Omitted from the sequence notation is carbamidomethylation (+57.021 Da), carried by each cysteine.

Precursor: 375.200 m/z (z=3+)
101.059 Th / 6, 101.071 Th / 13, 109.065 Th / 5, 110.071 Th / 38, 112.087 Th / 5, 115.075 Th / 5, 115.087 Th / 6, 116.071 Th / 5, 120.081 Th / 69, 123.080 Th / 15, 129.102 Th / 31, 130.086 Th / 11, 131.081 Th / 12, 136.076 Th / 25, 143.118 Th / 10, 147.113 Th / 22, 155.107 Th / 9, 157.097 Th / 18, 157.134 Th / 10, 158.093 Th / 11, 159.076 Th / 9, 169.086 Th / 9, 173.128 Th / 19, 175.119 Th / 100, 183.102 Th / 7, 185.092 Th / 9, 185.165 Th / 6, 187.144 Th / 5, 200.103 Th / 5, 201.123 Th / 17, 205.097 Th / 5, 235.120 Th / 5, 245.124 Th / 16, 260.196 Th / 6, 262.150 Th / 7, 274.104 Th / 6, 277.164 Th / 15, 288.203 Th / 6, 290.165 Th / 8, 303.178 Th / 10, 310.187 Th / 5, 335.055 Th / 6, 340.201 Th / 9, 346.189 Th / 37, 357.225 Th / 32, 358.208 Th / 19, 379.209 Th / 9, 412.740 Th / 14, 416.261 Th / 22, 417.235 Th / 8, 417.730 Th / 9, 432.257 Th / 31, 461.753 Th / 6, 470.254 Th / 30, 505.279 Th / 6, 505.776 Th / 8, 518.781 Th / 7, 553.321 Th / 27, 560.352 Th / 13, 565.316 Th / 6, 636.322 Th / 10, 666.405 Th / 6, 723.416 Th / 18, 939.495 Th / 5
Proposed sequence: SPDGTIHLQR
Estimated probability: 99%
Modifications: none
Elemental formula: C47H78N16O16
Calculated mass: 1122.5782 Da
Backbone bonds with an ion: 8 of 9
Measured neutral mass: 1122.578 Da
Explained peaks: 101.071 imm. Q | 110.071 imm. H | 112.087 imm. R-NH3 | 157.097 a2 | 158.093 y1-NH3 | 175.119 y1 | 185.092 b2 | 274.104 DGT internal | 277.164 y4 2+ | 303.178 y2 | 346.189 y9 3+ | 379.209 HLQ internal | 412.740 y7 2+ | 416.261 y3 | 470.254 y8 2+ | 518.781 y9 2+ | 553.321 y4 | 666.405 y5 | 939.495 y8

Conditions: The digestion used trypsin. Acquisition: HCD on Orbitrap Exploris 480.